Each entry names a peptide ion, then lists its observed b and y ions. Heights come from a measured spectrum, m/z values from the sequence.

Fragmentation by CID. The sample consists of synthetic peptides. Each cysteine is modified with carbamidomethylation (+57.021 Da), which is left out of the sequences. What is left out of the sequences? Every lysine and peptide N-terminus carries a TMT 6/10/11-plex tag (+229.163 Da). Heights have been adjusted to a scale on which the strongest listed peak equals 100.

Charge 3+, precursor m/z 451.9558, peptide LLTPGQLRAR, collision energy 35
175.119	15	y1
246.156	11	y2
258.174	5	y4^2
322.204	3	y5^2
343.254	34	b1
350.714	3	y6^2
399.241	42	y7^2
402.257	5	y3
456.338	34	b2
506.307	42	y9^2
515.341	6	y4
554.856	45	b8^2
557.386	100	b3
590.374	37	b9^2
643.400	2	y5
700.421	2	y6
711.460	11	b5
797.474	8	y7
839.519	6	b6

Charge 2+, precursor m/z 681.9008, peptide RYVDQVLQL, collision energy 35
260.160	2	y2
373.245	3	y3
382.219	16	b4^2
386.271	1	b1
446.248	11	b5^2
495.782	18	b6^2
552.324	33	b7^2
600.372	6	y5
616.353	100	b8^2
648.403	3	b3
763.430	35	b4
891.489	5	b5
990.557	11	b6
1103.641	18	b7

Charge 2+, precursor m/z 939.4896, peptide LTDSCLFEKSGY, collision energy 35
343.254	11	b1
444.302	12	b2
559.329	90	b3
646.361	7	b4
683.393	36	y4
768.366	2	y11^2
776.926	52	b9^2
806.392	21	b5
812.435	21	y5
820.442	36	b10^2
848.953	28	b11^2
919.476	18	b6
959.504	18	y6
1066.544	16	b7
1072.588	12	y7
1195.587	29	b8
1232.618	12	y8
1319.650	100	y9
1434.677	12	y10
1535.725	27	y11

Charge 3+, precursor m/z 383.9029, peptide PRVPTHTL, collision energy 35
132.102	2	y1
233.150	12	y2
242.166	7	b2^2
291.700	4	b3^2
327.223	2	b1
334.192	14	y6^2
340.226	100	b4^2
370.208	1	y3
390.750	4	b5^2
459.280	76	b6^2
509.803	37	b7^2
568.309	1	y5

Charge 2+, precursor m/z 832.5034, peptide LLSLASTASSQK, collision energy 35
343.254	52	b1
376.276	41	y1
456.338	55	b2
469.261	1	y7^2
504.334	14	y2
543.370	68	b3
561.322	5	y9^2
591.366	28	y3
604.838	1	y10^2
656.454	63	b4
661.380	14	y11^2
678.398	57	y4
727.492	93	b5
749.435	46	y5
814.524	92	b6
850.483	59	y6
915.571	24	b7
937.515	100	y7
986.608	21	b8
1008.552	100	y8
1073.640	17	b9
1121.636	43	y9
1160.672	9	b10
1208.668	72	y10
1288.731	11	b11
1321.752	46	y11

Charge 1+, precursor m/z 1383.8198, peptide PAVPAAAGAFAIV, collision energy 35
398.260	8	b2
497.328	45	b3
594.381	2	b4
665.418	12	b5
736.456	19	b6
807.493	22	b7
864.514	17	b8
887.499	12	y10
935.551	40	b9
1082.620	55	b10
1153.657	91	b11
1266.741	100	b12

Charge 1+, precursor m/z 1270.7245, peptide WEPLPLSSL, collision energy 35
416.250	13	b1
516.303	18	y5
545.292	74	b2
642.345	19	b3
726.440	18	y7
755.429	100	b4
852.482	5	b5
855.482	5	y8
965.566	40	b6
1052.598	28	b7
1139.630	21	b8

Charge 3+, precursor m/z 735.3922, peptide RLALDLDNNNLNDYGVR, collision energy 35
285.700	2	b3^2
331.209	3	y3
342.242	2	b4^2
386.271	1	b1
399.755	67	b5^2
456.297	4	b6^2
494.272	64	y4
513.811	100	b7^2
570.393	8	b3
609.299	5	y5
627.854	11	b9^2
683.477	3	b4
684.875	20	b10^2
703.837	3	y12^2
723.342	18	y6
741.417	2	b11^2
798.503	17	b5
836.426	12	y7
855.952	43	b13^2
911.588	3	b6
937.484	2	b14^2
950.469	7	y8
965.995	7	b15^2
1015.529	10	b16^2
1026.615	7	b7
1064.512	4	y9
1140.657	2	b8
1178.555	20	y10
1293.582	2	y11
1406.666	13	y12

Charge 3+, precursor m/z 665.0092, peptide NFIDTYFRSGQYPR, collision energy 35
272.172	1	y2
344.213	2	b1
491.282	4	b2
604.366	4	b3
620.315	3	y5
637.817	100	y10^2
643.840	7	b8^2
695.331	1	y11^2
707.347	8	y6
719.393	41	b4
751.873	1	y12^2
779.896	10	b11^2
820.440	3	b5
825.407	4	y13^2
861.428	11	b12^2
909.954	3	b13^2
983.504	3	b6

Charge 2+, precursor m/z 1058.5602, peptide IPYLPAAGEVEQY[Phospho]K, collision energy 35
343.254	16	b1
376.276	19	y1
440.307	2	b2
603.370	11	b3
616.792	2	y8^2
619.305	4	y2
652.310	4	y9^2
700.837	8	y10^2
716.454	21	b4
747.364	2	y3
757.379	6	y11^2
813.507	100	b5
838.910	4	y12^2
876.407	3	y4
884.544	7	b6
887.437	17	y13^2
955.581	10	b7
975.475	15	y5
1012.603	21	b8
1104.518	4	y6
1141.646	7	b9
1161.539	13	y7
1232.576	7	y8
1240.714	4	b10
1303.613	20	y9
1369.756	6	b11
1400.666	37	y10
1497.815	3	b12
1513.750	8	y11
1676.813	6	y12
1740.845	6	b13
1773.866	35	y13

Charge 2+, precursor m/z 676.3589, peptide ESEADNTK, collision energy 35
353.700	1	y4^2
359.213	21	b1
376.276	16	y1
446.245	5	b2
477.323	12	y2
575.287	42	b3
591.366	98	y3
646.325	26	b4
706.393	13	y4
761.352	100	b5
777.430	26	y5
875.394	5	b6
906.473	10	y6
976.442	11	b7
993.505	29	y7

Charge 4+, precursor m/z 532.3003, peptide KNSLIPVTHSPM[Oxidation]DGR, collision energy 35
175.119	1	y1
232.140	35	y2
294.218	1	b1^2
296.131	4	y5^2
339.647	5	y6^2
371.510	1	y10^3
394.755	3	b3^2
408.177	8	y7^2
409.205	1	y11^3
451.297	8	b4^2
458.701	5	y8^2
475.910	3	y13^3
483.638	32	b9^3
494.203	5	y4
507.839	32	b5^2
508.235	17	y9^2
512.648	100	b10^3
513.924	4	y14^3
544.999	1	b11^3
556.366	4	b6^2
587.428	3	b1
591.255	30	y5
594.011	3	b12^3
605.900	30	b7^2
613.303	3	y11^2
632.354	48	b13^3
651.361	5	b14^3
656.424	27	b8^2
678.288	18	y6
724.953	6	b9^2
768.469	6	b10^2
815.346	4	y7
1014.671	3	b5
1015.463	1	y9